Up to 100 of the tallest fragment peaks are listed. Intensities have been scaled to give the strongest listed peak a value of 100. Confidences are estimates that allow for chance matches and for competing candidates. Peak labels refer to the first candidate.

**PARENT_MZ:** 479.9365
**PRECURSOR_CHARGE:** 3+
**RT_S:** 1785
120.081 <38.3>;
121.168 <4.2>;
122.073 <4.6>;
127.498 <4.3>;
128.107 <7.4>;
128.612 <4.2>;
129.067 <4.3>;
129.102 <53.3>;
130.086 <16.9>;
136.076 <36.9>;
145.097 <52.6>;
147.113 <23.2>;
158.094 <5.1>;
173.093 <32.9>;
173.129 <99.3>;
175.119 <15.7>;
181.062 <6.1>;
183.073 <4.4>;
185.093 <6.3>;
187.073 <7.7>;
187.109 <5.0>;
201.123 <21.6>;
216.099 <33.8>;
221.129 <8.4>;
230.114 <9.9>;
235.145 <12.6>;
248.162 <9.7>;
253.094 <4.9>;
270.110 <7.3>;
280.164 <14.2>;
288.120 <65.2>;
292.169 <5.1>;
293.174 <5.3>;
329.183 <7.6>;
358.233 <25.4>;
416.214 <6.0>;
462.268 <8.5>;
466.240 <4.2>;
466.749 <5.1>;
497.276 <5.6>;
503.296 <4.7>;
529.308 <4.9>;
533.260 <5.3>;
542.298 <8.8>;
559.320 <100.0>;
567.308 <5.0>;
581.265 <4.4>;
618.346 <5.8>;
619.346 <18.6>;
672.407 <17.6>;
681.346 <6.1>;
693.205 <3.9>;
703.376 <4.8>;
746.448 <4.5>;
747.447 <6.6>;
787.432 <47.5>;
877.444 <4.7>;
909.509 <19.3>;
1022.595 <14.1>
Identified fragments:
129.102,y1-H2O
130.086,y1-NH3
136.076,immonium Y
147.113,y1
173.129,a2
201.123,b2
248.162,y2
329.183,int SQL
416.214,b4
466.240,b8-H2O++
466.749,b8-NH3++
503.296,y8-NH3++
529.308,b5
567.308,y9-NH3++
618.346,y5
619.346,y10++
746.448,y6
909.509,y7
1022.595,y8
Call: TVSQLYKEQLTK (very strong, 99%)
Modifications: none
Elemental formula: C64H108N16O21
Share of listed intensity explained: 37%
Bonds covered: 7 of 11
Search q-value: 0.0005

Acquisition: The enzyme used for digestion was trypsin. Note that the instrument was Q Exactive HF.